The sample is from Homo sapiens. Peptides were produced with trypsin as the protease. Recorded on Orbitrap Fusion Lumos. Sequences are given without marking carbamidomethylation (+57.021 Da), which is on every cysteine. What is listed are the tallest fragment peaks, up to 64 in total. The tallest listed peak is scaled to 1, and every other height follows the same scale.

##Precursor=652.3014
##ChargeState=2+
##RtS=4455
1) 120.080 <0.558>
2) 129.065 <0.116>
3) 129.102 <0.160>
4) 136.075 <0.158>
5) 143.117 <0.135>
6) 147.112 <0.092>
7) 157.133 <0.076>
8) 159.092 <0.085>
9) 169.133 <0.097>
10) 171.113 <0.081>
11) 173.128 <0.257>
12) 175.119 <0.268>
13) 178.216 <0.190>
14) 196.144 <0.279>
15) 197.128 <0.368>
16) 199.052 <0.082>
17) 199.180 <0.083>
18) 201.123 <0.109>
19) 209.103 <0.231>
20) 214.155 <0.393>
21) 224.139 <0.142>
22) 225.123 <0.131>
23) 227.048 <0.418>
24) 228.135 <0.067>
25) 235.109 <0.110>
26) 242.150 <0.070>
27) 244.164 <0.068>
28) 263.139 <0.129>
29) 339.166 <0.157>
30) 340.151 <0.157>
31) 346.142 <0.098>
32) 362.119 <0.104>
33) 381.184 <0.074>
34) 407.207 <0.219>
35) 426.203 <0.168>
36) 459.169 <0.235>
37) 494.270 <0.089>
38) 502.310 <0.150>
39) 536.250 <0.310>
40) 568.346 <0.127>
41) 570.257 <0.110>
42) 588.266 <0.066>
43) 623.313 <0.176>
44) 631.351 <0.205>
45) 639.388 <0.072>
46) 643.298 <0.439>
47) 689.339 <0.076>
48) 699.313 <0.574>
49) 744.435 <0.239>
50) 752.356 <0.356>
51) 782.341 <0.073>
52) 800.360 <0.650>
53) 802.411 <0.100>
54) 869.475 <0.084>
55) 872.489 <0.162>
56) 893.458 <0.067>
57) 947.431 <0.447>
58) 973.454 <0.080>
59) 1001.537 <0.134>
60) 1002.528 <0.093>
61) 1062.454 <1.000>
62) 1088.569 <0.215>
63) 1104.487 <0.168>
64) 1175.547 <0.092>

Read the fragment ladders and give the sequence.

For precursor m/z 652.3014 and charge 2+: neutral mass 1302.588 Da.

y ions read from the C-terminal end; the starting point is water plus a proton (19.018):
y1 175.119: +156.101 = R
y3 407.207: +232.088 = a mass that would fit M + T
y4 536.250: +129.043 = E
y5 699.313: +163.063 = Y
y6 800.360: +101.047 = T
y7 947.431: +147.071 = F
y8 1062.454: +115.023 = D
y9 1175.547: +113.093 = L/I
Whole peptide (MH+) minus the last y ion: 128.05 = Q

These steps get as far as QLDFTYE[gap 232.088]R, leaving the gaps open. Each L may be isoleucine.

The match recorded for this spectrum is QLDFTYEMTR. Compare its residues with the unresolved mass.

232.088: MT, 232.088 by calculation
Whole peptide: calculated 1302.591 Da, measured 1302.588.

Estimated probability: 99%
Identified fragments:
Imm-F 120.080
Imm-Y 136.075
y(1) 175.119
a(2) 214.155
b(2)-H2O 224.139
b(2)-NH3 225.123
b(2) 242.150
b(3)-H2O 339.166
b(3)-NH3 340.151
y(3) 407.207
y(4) 536.250
p-H2O^2 643.298
y(5) 699.313
y(6) 800.360
y(7) 947.431
y(8) 1062.454
y(9) 1175.547
Probable second peptide in the scan: HATALEELSEQLEQAKR, charge 3, m/z 651.67; its peaks: b(2) 209.103, b(5) 494.270, y(4) 502.310, b(6) 623.313, y(5) 631.351, y(6) 744.435, b(7) 752.356, y(7) 872.489, y(8) 1001.537, y(9) 1088.569